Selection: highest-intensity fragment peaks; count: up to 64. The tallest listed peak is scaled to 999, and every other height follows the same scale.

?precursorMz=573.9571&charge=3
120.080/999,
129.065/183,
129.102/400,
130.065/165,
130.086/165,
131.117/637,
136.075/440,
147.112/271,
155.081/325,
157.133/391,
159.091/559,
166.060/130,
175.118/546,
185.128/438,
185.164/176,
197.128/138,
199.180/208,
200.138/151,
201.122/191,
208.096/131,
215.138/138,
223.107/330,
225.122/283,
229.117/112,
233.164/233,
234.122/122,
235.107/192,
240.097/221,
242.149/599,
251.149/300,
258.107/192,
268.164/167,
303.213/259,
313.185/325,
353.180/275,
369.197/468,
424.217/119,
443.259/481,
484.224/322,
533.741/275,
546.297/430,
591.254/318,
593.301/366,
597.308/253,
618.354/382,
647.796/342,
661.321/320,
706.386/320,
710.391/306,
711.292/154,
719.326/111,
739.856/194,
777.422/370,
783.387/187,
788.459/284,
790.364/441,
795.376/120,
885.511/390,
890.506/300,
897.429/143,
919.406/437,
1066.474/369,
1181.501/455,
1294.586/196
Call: LQALLDFEEDGGEKR
P(correct): 0.99
Other contenders: none
Modifications: none
Matched intensity: 36%
Source protein: Major vault protein (MVP, A0A671WGR6)
Observed mass: 1718.849 Da
Stretches of unproven order: L1-Q2, G11-E13
Ion assignments: y1 = 175.118, y2 = 303.213, y5 = 546.297, y6 = 661.321, y7 = 790.364, y8 = 919.406, y9 = 1066.474, y9(2+) = 533.741, y10 = 1181.501, y10(2+) = 591.254, y11 = 1294.586, y11(2+) = 647.796, y13(2+) = 739.856, b2 = 242.149, b3 = 313.185, y14-NH3(2+) = 795.376, b2-NH3 = 225.122, Imm-F = 120.080

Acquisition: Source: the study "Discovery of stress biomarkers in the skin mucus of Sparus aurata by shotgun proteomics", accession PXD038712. organism=Sparus aurata. Recorded for this sample: material: skin mucus; treatment: hypoxia. The digest was prepared with trypsin. MS instrument: Q Exactive.